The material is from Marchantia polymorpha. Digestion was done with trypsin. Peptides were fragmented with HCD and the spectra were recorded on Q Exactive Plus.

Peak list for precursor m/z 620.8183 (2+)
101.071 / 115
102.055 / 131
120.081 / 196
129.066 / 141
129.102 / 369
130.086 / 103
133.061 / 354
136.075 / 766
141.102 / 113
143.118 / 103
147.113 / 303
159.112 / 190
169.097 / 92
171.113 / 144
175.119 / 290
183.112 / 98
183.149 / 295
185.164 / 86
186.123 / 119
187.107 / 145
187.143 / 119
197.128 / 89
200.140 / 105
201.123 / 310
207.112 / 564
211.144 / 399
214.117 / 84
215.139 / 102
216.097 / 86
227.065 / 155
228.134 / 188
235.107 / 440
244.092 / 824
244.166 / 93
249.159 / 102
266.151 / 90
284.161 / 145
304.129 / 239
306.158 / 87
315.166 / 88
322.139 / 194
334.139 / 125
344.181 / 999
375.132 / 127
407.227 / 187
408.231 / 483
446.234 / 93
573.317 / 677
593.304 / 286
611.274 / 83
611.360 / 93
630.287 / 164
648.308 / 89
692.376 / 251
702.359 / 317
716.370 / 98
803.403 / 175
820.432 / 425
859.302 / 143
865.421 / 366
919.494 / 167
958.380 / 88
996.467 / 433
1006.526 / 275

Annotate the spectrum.
147.113 (y1 +K); 446.234 (y5); 593.304 (y6 +F); 692.376 (y7 +V); 820.432 (y8 +Q); 919.494 (y9 +V); 1006.526 (y10 +S); 235.107 (b2 +AY); 322.139 (b3 +S); 129.102 (y1-H2O); 130.086 (y1-NH3); 186.123 (y2-H2O); 187.107 (y2-NH3); 315.166 (y4-NH3); 803.403 (y8-NH3); 304.129 (b3-H2O); 207.112 (a2); 101.071 (imm Q); 120.081 (imm F); 136.075 (imm Y)

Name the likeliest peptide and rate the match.
AYSVQVFNAGGK
ID confidence: 0.99
Alternative assignments: n/a

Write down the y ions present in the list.
y1, y5, y6, y7, y8, y9 and y10.

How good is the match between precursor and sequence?
Calc. m/z 620.8197, error -2.2 ppm.